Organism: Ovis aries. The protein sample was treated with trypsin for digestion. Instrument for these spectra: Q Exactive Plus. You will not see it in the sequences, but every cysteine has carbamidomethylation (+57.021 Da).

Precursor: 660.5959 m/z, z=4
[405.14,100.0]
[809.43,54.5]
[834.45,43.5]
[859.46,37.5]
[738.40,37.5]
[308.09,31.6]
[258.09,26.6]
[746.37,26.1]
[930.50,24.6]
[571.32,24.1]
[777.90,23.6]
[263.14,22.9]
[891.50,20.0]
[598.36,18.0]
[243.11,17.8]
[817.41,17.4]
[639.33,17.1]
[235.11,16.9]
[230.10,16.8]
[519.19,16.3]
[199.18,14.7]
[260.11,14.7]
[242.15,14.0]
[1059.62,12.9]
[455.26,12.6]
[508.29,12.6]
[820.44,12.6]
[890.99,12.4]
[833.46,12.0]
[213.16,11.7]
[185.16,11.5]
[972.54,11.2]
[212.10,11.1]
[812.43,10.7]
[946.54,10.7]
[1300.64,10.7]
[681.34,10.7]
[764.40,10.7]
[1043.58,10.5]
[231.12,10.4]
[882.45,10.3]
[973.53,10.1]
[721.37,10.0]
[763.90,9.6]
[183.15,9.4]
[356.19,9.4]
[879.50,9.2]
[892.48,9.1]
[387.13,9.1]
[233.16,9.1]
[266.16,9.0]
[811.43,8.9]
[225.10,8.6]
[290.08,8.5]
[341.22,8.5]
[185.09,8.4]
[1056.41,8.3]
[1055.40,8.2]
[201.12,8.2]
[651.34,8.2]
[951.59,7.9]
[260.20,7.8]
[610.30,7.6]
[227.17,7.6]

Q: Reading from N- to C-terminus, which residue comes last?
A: Glutamate, E.

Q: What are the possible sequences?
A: KHEIMVAPDKEYLLIVIQNPCE, probability 0.99

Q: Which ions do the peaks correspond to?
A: y3 at 405.14, b7 at 809.43, b14++ at 834.45, b6 at 738.40, y2 at 308.09, internal-PDKEYL at 746.37, b13++ at 777.90, b5 at 639.33, y4 at 519.19, internal-VIQN at 455.26, b4 at 508.29, b15++ at 890.99, internal-IQN at 356.19, y3-H2O at 387.13, b2 at 266.16, y2-H2O at 290.08, internal-VIQ at 341.22

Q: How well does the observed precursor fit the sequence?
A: Against the calculated m/z of 660.5947, the error is +1.7 ppm.

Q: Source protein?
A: Dynein light chain roadblock-type 2 (DYNLRB2, A0AC11EJP9), residues 84 to 105.

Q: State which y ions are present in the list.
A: y2, y3 and y4.

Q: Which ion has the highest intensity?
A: m/z 405.14 = y3; the last 3 residues (PCE), charge 1+.